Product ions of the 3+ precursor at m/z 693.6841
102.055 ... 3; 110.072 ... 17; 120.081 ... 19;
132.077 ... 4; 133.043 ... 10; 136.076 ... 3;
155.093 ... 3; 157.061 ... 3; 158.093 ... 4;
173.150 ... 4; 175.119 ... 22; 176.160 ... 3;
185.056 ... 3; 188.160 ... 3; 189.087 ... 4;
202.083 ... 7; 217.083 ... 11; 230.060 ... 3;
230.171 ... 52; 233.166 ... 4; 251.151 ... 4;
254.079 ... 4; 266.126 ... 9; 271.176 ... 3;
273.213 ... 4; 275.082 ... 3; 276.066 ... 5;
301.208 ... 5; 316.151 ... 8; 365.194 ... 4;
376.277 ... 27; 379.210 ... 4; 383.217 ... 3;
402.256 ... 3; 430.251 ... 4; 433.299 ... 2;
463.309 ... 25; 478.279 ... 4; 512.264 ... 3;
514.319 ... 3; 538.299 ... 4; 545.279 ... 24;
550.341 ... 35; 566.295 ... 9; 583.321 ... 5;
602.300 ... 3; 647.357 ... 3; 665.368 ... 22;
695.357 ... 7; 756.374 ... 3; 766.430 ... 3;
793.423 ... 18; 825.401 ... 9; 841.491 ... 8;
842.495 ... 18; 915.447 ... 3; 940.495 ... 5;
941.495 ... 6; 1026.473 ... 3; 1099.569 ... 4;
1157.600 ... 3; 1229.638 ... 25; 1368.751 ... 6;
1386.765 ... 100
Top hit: SEVLHQVFISNC(cam)DSSK(tmt)
Confidence: 99%
Molecular formula: C86[13C]4H144N23[15N]O30S
Theoretical neutral mass: 2078.0305 Da
Error: -0.0 ppm
Matched intensity: 47%
Backbone bonds with an ion: 11 of 15
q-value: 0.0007
From protein: N-acetylgalactosaminyltransferase 7 (GALNT7, Q86SF2)
Location: 629-644
Organism: Homo sapiens
Observed mass: 2078.030 Da
Peak assignments:
ion	m/z
cleaved tag	230.171
y3	550.341
y1	376.277
y2	463.309
y4	665.368
imm F	120.081
b7	793.423
imm H	110.072
b2	217.083
imm C(cam)	133.043
b5	566.295
y5	825.401
b3	316.151
b8	940.495
a5	538.299
a2	189.087
HQV internal	365.194
LHQ internal	379.210
VLHQ internal	478.279
y7	1026.473
y4-H2O	647.357
imm E	102.055
HQVF internal	512.264

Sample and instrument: The sample was sourced from Homo sapiens. Sample details: strain: iPSC line with NKX2-1 GFP and SFTPC tdTomato reporters; material: iPSC-derived alveolar epithelial type 2 cells; genotype: doxycycline-inducible KRAS G12D in AAVS1; extract: whole proteome; tmt mix: doxycycline vs vehicle. For digestion, trypsin was used. Acquisition instrument: Q Exactive HF-X. Fragment peaks have been charge-reduced to 1+ wherever their charge could be determined.